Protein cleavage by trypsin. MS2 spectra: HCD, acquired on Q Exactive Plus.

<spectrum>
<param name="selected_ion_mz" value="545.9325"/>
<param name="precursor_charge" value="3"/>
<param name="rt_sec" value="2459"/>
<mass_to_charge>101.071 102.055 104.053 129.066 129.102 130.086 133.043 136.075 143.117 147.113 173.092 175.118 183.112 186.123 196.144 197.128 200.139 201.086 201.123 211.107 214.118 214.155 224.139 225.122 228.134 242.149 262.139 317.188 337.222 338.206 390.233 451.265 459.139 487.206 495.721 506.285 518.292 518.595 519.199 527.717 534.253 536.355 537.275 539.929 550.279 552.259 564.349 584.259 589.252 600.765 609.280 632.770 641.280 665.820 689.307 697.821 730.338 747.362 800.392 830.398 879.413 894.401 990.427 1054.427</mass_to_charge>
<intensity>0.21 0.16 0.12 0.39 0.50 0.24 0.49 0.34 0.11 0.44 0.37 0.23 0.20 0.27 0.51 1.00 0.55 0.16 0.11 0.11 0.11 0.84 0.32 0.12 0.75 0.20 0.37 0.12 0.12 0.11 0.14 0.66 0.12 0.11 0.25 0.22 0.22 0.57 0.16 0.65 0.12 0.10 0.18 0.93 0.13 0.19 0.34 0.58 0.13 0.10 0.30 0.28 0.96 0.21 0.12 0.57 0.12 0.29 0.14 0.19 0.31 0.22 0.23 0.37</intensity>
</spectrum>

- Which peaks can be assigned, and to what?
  {"a1": 101.071, "imm M": 104.053, "y1-H2O": 129.102, "y1-NH3": 130.086, "imm C(cam)": 133.043, "y1": 147.113, "int(IN-CO)": 200.139, "a2": 214.155, "b2-H2O": 224.139, "b2-NH3": 225.122, "int(IN)": 228.134, "b2": 242.149, "y2": 262.139, "b3-H2O": 337.222, "b3-NH3": 338.206, "y3": 390.233, "b4-H2O": 451.265, "y8-CH4SO++": 495.721, "y4": 518.292, "y8-NH3++": 519.199, "y8++": 527.717, "prec-H2O+++": 539.929, "y9-CH4SO++": 552.259, "b5-H2O": 564.349, "y9++": 584.259, "y10-CH4SO++": 609.280, "y10-NH3++": 632.770, "y10++": 641.280, "y11-CH4SO++": 665.820, "y11-NH3++": 689.307, "y11++": 697.821, "y6-NH3": 730.338, "y6": 747.362, "y7-CH4SO": 830.398, "y7": 894.401, "y8-CH4SO": 990.427, "y8": 1054.427}

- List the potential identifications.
  QIINIC[+57.0215]M[+15.9949]NDQKDK
Certainty: confident